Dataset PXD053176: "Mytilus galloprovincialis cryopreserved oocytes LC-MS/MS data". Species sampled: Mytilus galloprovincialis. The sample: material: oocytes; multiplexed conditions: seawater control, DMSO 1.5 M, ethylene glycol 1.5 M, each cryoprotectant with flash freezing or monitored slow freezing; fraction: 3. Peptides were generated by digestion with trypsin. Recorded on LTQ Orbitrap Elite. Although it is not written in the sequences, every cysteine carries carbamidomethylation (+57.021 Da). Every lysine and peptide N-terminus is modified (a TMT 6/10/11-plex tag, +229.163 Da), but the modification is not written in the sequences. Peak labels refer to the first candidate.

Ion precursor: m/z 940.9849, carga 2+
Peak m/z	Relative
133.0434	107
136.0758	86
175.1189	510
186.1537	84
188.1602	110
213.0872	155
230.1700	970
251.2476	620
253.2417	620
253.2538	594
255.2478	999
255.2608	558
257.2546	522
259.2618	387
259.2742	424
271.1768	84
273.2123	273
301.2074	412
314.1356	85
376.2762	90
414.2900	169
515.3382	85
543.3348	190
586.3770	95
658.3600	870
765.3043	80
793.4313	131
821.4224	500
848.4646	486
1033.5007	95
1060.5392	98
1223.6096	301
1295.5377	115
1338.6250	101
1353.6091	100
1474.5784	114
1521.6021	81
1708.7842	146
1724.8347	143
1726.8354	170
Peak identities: 175.1189 y(1) | 848.4646 y(7) | 1060.5392 y(9) | 1223.6096 y(10) | 1338.6250 y(11) | 301.2074 b(1) | 414.2900 b(2) | 543.3348 b(3) | 658.3600 b(4) | 821.4224 b(5) | 1033.5007 b(7) | 271.1768 y(2)-NH3 | 273.2123 a(1) | 515.3382 a(3) | 793.4313 a(5) | 314.1356 int PDT | 133.0434 imm C(cam) | 136.0758 imm Y | 230.1700 whole tag
Top candidate: ALEDYPDTSCVIIR
Confidence: very high, 99%
Modified residues: only the fixed ones
Monoisotopic mass: 1879.9553 Da
Error: -0.0 ppm
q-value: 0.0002
Order not fixed by the main ion series: P6-D7, T8-I13